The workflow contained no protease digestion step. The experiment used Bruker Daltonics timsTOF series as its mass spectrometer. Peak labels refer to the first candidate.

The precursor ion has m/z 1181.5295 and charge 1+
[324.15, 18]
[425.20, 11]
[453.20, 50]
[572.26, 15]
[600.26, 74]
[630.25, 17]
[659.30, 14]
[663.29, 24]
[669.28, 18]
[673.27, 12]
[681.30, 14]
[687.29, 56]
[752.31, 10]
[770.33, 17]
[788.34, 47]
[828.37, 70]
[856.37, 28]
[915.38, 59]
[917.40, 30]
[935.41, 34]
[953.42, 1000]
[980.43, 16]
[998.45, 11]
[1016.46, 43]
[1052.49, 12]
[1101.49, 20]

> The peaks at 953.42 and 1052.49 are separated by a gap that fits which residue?
The peaks are 99.07 apart, matching valine (V) with residue mass 99.07.

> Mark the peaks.
- y7, 856.37
- y8 +P, 953.42
- y9 +V, 1052.49
- b6, 681.30
- b7 +F, 828.37
- b8 +S, 915.38
- b9 +T, 1016.46
- y8-H2O, 935.41
- b6-H2O, 663.29
- b9-H2O, 998.45
- int(PPE), 324.15
- int(PPEE), 453.20
- int(PPEEF), 600.26
- int(PPEEFS), 687.29

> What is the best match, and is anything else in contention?
#1 EVPPEEFSTF, near certain

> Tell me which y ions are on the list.
y7, y8 and y9.

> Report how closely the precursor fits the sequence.
By calculation the m/z is 1181.5361, which means an error of -5.6 ppm.